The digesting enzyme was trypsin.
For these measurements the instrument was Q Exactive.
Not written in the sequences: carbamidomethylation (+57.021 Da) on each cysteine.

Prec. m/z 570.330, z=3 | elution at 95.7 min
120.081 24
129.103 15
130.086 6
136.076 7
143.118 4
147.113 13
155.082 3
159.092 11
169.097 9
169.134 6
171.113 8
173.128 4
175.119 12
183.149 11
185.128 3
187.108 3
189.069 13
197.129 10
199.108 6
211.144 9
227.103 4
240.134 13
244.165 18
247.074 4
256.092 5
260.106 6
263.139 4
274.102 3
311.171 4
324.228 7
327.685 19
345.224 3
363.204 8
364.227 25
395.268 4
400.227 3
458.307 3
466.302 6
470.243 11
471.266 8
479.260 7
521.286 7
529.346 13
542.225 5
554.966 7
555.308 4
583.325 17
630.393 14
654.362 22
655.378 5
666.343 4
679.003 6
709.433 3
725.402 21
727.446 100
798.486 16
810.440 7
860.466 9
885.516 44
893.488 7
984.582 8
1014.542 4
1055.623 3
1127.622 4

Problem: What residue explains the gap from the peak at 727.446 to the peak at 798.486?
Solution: Subtraction gives 71.040, which matches the residue mass of alanine (A) (71.037).

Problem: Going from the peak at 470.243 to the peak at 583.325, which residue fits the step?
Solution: Between the peaks lies a gap of 113.082, matching leucine or isoleucine (L/I), for which the residue mass is 113.084.

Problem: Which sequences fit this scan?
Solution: MGAPIIAAVSAPTALAVR
Est. probability: 99%

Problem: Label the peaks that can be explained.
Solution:
| m/z | ion |
|---|---|
| 143.118 | int(AV-CO) |
| 169.097 | int(AP) |
| 171.113 | int(AV) |
| 175.119 | y(1) |
| 183.149 | int(PI-CO) |
| 185.128 | int(IA) |
| 187.108 | int(VS) |
| 189.069 | b(2) |
| 199.108 | int(PT) |
| 211.144 | int(PI) |
| 260.106 | b(3) |
| 324.228 | int(PII) |
| 345.224 | y(3) |
| 364.227 | y(7)++ |
| 395.268 | int(APII) |
| 458.307 | y(4) |
| 466.302 | int(PIIAA) |
| 470.243 | b(5) |
| 529.346 | y(5) |
| 583.325 | b(6) |
| 630.393 | y(6) |
| 654.362 | b(7) |
| 709.433 | y(7)-H2O |
| 725.402 | b(8) |
| 727.446 | y(7) |
| 798.486 | y(8) |
| 885.516 | y(9) |
| 893.488 | b(10)-H2O |
| 984.582 | y(10) |
| 1055.623 | y(11) |

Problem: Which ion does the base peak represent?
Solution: Ion: y(7). m/z: 727.446. Corresponds to the last 7 residues (PTALAVR), charge 1+.

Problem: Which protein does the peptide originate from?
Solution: Sulfur carrier protein FdhD (fdhD, A0ABX6EFF8, Methylocystis rosea), residues 222 to 239.

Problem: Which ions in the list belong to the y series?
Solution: y1, y3, y4, y5, y6, y7, y8, y9, y10 and y11.